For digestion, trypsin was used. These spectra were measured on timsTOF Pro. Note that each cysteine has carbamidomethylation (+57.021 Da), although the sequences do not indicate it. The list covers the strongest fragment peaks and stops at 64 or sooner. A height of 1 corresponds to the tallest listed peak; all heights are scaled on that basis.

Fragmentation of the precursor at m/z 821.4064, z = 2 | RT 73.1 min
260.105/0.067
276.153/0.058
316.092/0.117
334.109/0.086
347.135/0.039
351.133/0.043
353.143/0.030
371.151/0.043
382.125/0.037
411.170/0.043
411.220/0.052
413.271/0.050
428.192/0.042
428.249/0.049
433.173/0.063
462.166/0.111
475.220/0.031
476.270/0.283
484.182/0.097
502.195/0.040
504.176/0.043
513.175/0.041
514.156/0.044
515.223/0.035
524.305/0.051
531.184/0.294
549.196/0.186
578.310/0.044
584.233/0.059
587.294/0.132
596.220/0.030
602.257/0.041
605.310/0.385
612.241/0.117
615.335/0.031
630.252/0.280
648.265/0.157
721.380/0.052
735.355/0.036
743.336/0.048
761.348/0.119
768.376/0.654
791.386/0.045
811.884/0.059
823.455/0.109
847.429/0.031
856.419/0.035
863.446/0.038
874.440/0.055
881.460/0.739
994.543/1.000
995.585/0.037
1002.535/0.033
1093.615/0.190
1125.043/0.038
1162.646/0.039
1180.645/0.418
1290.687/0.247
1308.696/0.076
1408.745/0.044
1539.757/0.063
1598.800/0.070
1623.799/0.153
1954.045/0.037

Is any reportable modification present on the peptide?
The answer is no.

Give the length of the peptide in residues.
The peptide is 14 residues long.

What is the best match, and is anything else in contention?
DSMQSVILYESLEK
P(correct): 0.99

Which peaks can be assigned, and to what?
260.105 [internal-MQ], 276.153 [y2], 316.092 [b3-18], 334.109 [b3], 347.135 [internal-SMQ], 428.249 [internal-QSVI], 462.166 [b4], 476.270 [y4], 531.184 [b5-18], 549.196 [b5], 605.310 [y5], 630.252 [b6-18], 648.265 [b6], 743.336 [b7-18], 761.348 [b7], 768.376 [y6], 856.419 [b8-18], 863.446 [y7-18], 874.440 [b8], 881.460 [y7], 994.543 [y8], 1093.615 [y9], 1180.645 [y10], 1290.687 [y11-18], 1308.696 [y11]

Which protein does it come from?
Complement C5 (C5, A0A674CVF2, Salmo trutta), residues 1216 to 1229.

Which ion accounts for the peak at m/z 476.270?
The peak at m/z 476.270 comes from y4, that is, the last 4 residues (SLEK), charge 1+.